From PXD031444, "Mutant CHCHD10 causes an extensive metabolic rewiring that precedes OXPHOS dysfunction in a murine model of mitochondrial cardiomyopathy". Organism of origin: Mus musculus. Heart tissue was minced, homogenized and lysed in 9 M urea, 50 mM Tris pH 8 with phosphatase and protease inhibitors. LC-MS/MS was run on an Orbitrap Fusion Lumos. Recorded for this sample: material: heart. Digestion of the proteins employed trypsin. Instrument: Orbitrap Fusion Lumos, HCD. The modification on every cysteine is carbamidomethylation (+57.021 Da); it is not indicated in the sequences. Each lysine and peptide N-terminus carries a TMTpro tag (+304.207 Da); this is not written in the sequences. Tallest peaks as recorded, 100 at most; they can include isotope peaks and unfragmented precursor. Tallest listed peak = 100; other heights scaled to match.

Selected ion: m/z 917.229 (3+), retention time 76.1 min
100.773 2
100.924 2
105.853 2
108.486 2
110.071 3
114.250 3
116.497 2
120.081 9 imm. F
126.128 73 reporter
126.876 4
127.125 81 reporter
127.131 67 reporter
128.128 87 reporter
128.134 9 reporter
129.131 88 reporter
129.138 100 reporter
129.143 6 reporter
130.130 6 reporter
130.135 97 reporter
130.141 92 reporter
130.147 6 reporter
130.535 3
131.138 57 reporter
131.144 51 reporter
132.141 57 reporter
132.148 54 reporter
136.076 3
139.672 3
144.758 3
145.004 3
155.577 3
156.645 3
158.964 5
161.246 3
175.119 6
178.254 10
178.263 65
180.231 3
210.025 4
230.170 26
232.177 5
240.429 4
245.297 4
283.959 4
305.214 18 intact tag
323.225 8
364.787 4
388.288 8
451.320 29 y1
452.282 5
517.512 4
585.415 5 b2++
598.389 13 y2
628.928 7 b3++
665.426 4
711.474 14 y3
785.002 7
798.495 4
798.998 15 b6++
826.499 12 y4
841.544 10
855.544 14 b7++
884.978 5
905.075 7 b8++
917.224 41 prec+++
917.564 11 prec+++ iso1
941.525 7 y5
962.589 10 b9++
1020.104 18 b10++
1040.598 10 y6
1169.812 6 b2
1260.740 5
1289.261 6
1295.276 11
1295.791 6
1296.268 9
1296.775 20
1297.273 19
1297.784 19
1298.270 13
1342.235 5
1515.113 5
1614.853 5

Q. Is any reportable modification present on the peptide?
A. No, none to report.

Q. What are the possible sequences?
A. KKSPNELVDDLFK
Conf.: almost certain

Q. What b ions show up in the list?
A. b2, b3, b6, b7, b8, b9 and b10.